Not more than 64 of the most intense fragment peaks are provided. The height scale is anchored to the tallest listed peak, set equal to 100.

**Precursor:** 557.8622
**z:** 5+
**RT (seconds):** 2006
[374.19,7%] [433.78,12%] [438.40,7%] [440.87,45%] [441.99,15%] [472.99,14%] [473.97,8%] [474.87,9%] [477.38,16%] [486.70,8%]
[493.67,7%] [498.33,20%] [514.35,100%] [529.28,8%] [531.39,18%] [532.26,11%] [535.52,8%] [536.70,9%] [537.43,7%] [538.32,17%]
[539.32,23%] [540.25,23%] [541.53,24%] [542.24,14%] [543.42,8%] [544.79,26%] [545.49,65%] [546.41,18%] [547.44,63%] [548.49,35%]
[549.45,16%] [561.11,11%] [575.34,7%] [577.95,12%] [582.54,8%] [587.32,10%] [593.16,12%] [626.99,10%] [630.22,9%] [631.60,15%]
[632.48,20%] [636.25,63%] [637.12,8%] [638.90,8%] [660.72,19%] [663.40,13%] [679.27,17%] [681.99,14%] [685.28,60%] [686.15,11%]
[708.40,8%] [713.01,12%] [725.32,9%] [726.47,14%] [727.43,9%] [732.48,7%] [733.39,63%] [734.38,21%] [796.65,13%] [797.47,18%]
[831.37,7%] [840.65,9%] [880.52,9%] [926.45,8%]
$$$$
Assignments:
  547.44 y5
  636.25 b18(3+)
  733.39 y6
  685.28 b19(3+)
  440.87 y7(2+)
  734.38 y6 13C
  880.52 y7
  840.65 b16(2+)
  529.28 y5-18
  493.67 b14(3+)
  831.37 b16-18(2+)
Putative IDs:
* TDDVHAKDNTRPGANSPEM(ox)WSEAIK | confident
Modifications: oxidation on M19
Mass error: -1.0 ppm
Intensity explained: 30%
Backbone bonds with an ion: 5 of 24
Taxon: Homo sapiens
Measured neutral mass: 2784.275 Da
Residues whose order the peaks leave open: T1-A14, N15-S16, P17-E18, S21-K25

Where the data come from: Species: Homo sapiens. Recorded for this sample: strain: HEK293T; material: cells; extract: anti-HA immunoprecipitate. Protease: trypsin. The measurements used LTQ Orbitrap Elite as the mass spectrometer and CID for fragmentation. Fragment m/z values are accurate only to about 0.5.